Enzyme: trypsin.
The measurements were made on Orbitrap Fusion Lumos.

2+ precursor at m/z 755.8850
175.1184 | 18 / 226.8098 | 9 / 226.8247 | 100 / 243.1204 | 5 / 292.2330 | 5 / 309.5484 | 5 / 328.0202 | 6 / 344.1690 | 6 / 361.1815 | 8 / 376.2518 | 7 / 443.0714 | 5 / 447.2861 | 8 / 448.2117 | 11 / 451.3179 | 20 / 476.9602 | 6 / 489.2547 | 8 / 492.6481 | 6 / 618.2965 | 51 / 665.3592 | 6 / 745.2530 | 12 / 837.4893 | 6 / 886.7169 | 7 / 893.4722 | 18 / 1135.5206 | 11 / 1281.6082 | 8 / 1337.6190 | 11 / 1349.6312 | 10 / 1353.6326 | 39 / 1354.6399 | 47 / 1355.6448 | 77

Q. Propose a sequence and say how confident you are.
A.
1. [+304.2071]-AAMSLDEQWR	0.99

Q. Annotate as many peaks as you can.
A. 175.12 is y_1 +R, 489.25 is y_3 +QW, 618.30 is y_4 +E, 1135.52 is y_9, 376.25 is b_1 +[+304.2071]-A, 447.29 is b_2 +A, 665.36 is b_4 +MS, 893.47 is b_6 +LD, 344.17 is y_2-17

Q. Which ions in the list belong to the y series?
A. y1, y3, y4 and y9.

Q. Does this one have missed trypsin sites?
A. Zero missed sites.

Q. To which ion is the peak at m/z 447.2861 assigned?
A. The peak at m/z 447.2861 belongs to b_2, i.e. the first 2 residues (AA), charge 1+.